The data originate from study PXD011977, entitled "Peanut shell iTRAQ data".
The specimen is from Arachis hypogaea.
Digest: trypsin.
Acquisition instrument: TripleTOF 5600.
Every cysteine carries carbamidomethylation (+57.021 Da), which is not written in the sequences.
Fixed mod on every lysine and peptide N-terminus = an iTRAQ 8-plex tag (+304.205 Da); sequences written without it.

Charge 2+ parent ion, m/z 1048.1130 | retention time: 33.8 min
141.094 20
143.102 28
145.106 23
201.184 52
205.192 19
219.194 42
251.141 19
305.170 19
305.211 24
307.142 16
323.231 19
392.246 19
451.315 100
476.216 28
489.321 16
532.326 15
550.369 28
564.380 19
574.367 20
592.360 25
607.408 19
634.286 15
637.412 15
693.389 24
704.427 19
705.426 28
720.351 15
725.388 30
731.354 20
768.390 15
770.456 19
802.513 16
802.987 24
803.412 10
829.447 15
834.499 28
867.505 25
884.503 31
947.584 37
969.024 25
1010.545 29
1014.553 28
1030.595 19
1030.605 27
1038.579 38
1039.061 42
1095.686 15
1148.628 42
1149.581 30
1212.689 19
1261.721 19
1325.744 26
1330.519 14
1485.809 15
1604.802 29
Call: STVLELTYNYGVK
Confidence in the match: 99%
Mods: only the fixed ones
Mass error: +13.9 ppm
Intensity explained: 31%
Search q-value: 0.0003
Taxon: Arachis hypogaea
Observed mass: 2094.211 Da
Peak identities:
141.094 20 unknown
143.102 28 unknown
145.106 23 unknown
201.184 52 unknown
205.192 19 unknown
219.194 42 unknown
251.141 19 unknown
305.170 19 unknown
305.211 24 tag ion
307.142 16 unknown
323.231 19 unknown
392.246 19 b1
451.315 100 y1
476.216 28 unknown
489.321 16 unknown
532.326 15 unknown
550.369 28 unknown
564.380 19 unknown
574.367 20 unknown
592.360 25 b3
607.408 19 y3
634.286 15 unknown
637.412 15 unknown
693.389 24 unknown
704.427 19 unknown
705.426 28 unknown
720.351 15 unknown
725.388 30 unknown
731.354 20 unknown
768.390 15 unknown
770.456 19 y4
802.513 16 unknown
802.987 24 unknown
803.412 10 unknown
829.447 15 unknown
834.499 28 b5
867.505 25 unknown
884.503 31 y5
947.584 37 b6
969.024 25 unknown
1010.545 29 unknown
1014.553 28 unknown
1030.595 19 unknown
1030.605 27 b7-H2O
1038.579 38 unknown
1039.061 42 unknown
1095.686 15 unknown
1148.628 42 y7
1149.581 30 unknown
1212.689 19 unknown
1261.721 19 y8
1325.744 26 b9
1330.519 14 unknown
1485.809 15 y10-H2O
1604.802 29 unknown